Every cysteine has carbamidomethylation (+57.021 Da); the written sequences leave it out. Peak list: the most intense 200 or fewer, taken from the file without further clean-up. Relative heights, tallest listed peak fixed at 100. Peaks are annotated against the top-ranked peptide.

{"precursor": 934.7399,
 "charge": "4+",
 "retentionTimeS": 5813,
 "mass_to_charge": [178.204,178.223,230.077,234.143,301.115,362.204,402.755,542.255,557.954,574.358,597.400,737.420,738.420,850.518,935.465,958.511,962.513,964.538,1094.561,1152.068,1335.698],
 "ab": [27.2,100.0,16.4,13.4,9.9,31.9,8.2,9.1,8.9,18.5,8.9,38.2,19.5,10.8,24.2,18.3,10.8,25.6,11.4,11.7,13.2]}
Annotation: y2 (234.143), y4 (362.204), y6 (574.358), y7 (737.420), y8 (850.518), y9 (964.538), y12 (1335.698), b3 (230.077), b4 (301.115), b6 (542.255), b9 (958.511), y7 iso1 (738.420)
Top hit: DGGAQLLFRPLLNK[GG]YEQETLENQNLYLVGASK
Est. probability: 0.90
Modified residues: a diglycine remnant of ubiquitin on K14
Calculated monoisotopic mass: 3734.9268 Da
Precursor error: +1.0 ppm
Matched intensity: 52%
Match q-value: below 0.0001
Taxon: Homo sapiens
Residues the ladder does not order: D1-G3, Q5-L6, L7-R9, P10-L20, E21-Q23, L27-V28, G29-A30, S31-K32

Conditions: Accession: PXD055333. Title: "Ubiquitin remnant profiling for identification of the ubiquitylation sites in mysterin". The sample originates from Homo sapiens. The protein sample was treated with trypsin for digestion. MS instrument: Orbitrap Fusion Lumos | fragmentation: HCD.